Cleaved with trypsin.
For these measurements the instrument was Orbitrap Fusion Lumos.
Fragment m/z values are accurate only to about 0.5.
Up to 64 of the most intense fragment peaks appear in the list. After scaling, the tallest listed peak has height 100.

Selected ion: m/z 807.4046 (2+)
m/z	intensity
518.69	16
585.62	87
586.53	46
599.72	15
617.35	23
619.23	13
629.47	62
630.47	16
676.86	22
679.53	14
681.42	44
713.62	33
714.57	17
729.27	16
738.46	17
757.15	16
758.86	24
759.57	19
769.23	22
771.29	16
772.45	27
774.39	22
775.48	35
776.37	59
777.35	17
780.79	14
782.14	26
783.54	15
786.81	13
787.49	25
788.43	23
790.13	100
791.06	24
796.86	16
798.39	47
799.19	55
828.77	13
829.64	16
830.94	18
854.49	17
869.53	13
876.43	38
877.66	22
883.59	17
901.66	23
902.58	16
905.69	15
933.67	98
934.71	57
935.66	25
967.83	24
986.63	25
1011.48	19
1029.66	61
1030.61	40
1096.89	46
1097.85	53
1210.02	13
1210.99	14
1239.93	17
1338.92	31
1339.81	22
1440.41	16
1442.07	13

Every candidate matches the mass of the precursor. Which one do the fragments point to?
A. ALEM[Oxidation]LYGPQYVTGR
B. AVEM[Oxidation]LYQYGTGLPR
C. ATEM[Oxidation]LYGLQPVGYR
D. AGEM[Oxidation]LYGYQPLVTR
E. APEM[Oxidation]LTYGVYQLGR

AGEM[Oxidation]LYGYQPLVTR, listed as D.

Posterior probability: 99%
Labelled peaks: 585.62 y5, 681.42 b6, 713.62 y6, 714.57 y6 M+1, 738.46 b7, 798.39 parent-H2O²⁺, 876.43 y7, 883.59 b8-H2O, 901.66 b8, 902.58 b8 M+1, 933.67 y8, 934.71 y8 M+1, 1011.48 b9-H2O, 1029.66 b9, 1030.61 b9 M+1, 1096.89 y9, 1210.02 y10, 1239.93 b11, 1338.92 b12, 1339.81 b12 M+1